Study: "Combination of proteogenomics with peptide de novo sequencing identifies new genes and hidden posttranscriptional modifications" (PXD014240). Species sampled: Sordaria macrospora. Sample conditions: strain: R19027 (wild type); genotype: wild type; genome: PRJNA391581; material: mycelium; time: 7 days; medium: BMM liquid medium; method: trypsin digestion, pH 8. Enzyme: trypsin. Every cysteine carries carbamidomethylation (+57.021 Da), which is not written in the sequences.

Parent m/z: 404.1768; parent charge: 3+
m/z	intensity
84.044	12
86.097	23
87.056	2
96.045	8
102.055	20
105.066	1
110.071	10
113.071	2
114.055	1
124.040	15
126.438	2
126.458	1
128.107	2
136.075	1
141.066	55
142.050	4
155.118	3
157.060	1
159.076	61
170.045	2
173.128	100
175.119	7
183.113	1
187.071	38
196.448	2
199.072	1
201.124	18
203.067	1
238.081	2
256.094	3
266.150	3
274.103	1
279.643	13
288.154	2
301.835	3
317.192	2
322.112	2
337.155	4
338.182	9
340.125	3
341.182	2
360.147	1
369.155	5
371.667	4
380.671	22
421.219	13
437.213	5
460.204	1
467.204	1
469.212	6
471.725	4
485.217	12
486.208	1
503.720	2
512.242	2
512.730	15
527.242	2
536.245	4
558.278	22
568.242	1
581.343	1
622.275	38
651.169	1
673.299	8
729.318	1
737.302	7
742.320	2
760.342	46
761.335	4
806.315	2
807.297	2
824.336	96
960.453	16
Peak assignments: 175.119: y_1 | 338.182: y_2 | 485.217: y_3 | 622.275: y_4 | 737.302: y_5 | 369.155: y_5^2 | 824.336: y_6 | 469.212: y_7^2 | 512.730: y_8^2 | 187.071: b_2 | 274.103: b_3 | 421.219: y_3-64 | 467.204: y_3-18 | 558.278: y_4-64 | 337.155: y_5-64^2 | 360.147: y_5-18^2 | 760.342: y_6-64 | 437.213: y_7-64^2 | 460.204: y_7-18^2 | 960.453: y_8-64 | 503.720: y_8-18^2 | 568.242: y_9-18^2 | 256.094: b_3-18 | 159.076: a_2 | 173.128: int(SI-28) | 183.113: int(SI-18) | 201.124: int(SI) | 203.067: int(SD) | 288.154: int(SIS) | 322.112: int(SDH-18) | 340.125: int(SDH) | 84.044: imm E-18 | 86.097: imm L/I | 102.055: imm E | 110.071: imm H | 136.075: imm Y
Putative IDs: {"GESISDHM[Oxidation]YR": "99%"}
Modified residues: oxidation on M8
Mass error: +0.1 ppm
Backbone bonds with an ion: 8 of 9
Organism: Sordaria macrospora
Measured neutral mass: 1209.509 Da